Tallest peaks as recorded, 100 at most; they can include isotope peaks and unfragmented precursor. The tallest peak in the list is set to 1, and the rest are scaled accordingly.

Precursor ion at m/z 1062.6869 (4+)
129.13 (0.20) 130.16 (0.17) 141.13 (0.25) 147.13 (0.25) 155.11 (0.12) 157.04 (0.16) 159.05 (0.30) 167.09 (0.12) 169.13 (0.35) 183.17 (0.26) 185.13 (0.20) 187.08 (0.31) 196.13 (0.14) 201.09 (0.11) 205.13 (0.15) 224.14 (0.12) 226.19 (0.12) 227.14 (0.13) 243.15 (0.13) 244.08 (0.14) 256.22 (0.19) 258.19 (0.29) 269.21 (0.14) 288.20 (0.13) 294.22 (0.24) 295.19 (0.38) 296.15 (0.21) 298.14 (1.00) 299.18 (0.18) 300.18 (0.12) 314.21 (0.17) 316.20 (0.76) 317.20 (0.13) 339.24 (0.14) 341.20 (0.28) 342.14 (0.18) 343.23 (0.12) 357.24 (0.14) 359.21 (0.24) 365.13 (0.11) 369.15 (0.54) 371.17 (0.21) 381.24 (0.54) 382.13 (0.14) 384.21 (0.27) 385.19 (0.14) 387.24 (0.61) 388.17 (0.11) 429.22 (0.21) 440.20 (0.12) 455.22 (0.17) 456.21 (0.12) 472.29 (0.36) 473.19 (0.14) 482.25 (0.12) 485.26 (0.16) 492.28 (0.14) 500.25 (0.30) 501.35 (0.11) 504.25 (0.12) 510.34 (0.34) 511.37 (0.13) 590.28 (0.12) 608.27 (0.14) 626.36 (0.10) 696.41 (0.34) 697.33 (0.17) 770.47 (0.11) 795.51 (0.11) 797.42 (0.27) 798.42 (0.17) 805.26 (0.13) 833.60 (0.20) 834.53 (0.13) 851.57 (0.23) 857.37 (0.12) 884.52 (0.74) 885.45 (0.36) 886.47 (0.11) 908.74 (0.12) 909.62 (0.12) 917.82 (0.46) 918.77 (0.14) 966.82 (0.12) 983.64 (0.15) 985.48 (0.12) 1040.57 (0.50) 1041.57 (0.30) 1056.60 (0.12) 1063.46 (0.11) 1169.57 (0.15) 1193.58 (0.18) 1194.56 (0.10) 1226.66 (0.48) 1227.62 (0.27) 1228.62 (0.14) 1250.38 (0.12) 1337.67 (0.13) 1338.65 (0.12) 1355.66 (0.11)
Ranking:
1) EADALPASTQEQDQAHGSSS(ph)PEPAGS(ph)PSEGEGVSTWESFK, 40%
2) EADALPAST(ph)QEQDQAHGSSSPEPAGS(ph)PSEGEGVSTWESFK, 15%
3) EADALPASTQEQDQAHGSS(ph)SPEPAGS(ph)PSEGEGVSTWESFK, 10%
4) EADALPASTQEQDQAHGS(ph)SSPEPAGS(ph)PSEGEGVSTWESFK, 5%
The peaks do not settle the modification site.
Precursor neutral mass: 4246.718 Da
Interpreted peaks (first sequence): y1 at 147.13, y2 at 294.22, y3 at 381.24, y4 at 510.34, y5 at 696.41, y6 at 797.42, y7 at 884.52, y8 at 983.64, y9 at 1040.57, y10 at 1169.57, y11 at 1226.66, y12 at 1355.66, y14(2+) at 770.47, b2 at 201.09, b3 at 316.20, b4 at 387.24, b5 at 500.25, y1-H2O at 129.13, y12-H2O at 1337.67, b2-H2O at 183.17, b3-H2O at 298.14, b5-H2O at 482.25, a3 at 288.20, a4 at 359.21, a5 at 472.29, y4-H2O or y8(2+) at 492.28, y17(2+) or y18-H3PO4(2+) at 917.82, y23(2+) or y35(3+) at 1250.38, imm(W) at 159.05, y3 13C at 382.13, b4 13C at 388.17, b5 13C at 501.35, y4 13C at 511.37, y5 13C at 697.33, y6 13C at 798.42, y7 13C at 885.45, y9 13C at 1041.57, y11 13C at 1227.62

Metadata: The sample derives from Mus musculus. Instrument: Orbitrap Fusion Lumos. Fragment m/z values are accurate only to about 0.5.